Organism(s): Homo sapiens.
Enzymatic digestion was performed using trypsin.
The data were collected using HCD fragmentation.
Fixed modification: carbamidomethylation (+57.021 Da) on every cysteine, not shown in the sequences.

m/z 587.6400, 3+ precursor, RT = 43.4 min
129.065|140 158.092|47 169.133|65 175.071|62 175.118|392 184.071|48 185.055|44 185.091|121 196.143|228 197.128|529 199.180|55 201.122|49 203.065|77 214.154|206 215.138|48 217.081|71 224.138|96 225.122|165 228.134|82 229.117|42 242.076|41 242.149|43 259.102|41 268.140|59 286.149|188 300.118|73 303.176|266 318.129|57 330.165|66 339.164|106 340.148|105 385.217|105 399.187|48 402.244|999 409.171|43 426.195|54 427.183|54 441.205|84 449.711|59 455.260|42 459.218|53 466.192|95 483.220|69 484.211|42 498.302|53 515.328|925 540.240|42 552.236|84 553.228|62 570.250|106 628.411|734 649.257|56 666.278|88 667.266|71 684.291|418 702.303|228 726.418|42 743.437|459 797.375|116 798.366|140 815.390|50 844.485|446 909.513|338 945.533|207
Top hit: QIDSGSNLTTDLIVQR via the M+1 peak - probable, 90%
Monoisotopic mass: 1758.9112 Da | Matched intensity: 80% | Cleavages seen: 10 of 15 | Precursor neutral mass: 1759.898 Da (M+1 peak)
Assignments:
y1+: 175.118
y2+: 303.176
y3+: 402.244
y4+: 515.328
y5+: 628.411
y6+: 743.437
y7+: 844.485
y8+: 945.533
b2+: 242.149
b7+: 702.303
b8+: 815.390
y1-NH3+: 158.092
y2-NH3+: 286.149
y3-NH3+: 385.217
y4-NH3+: 498.302
y6-NH3+: 726.418
b2-H2O+: 224.138
b2-NH3+: 225.122
b3-H2O+: 339.164
b3-NH3+: 340.148
b4-H2O+: 426.195
b4-NH3+: 427.183
b5-H2O+: 483.220
b6-H2O+: 570.250
b7-H2O+: 684.291
b8-H2O+: 797.375
b8-NH3+: 798.366
a2+: 214.154
DS-CO internal: 175.071
DS-H2O internal: 185.055
LT-H2O internal: 197.128
ID-CO internal: 201.122
DS internal: 203.065
LT internal: 215.138
TD internal: 217.081
NL internal: 228.134
ID internal: 229.117
GSN internal: 259.102
TTD-H2O internal: 300.118
TTD internal: 318.129
TDL internal: 330.165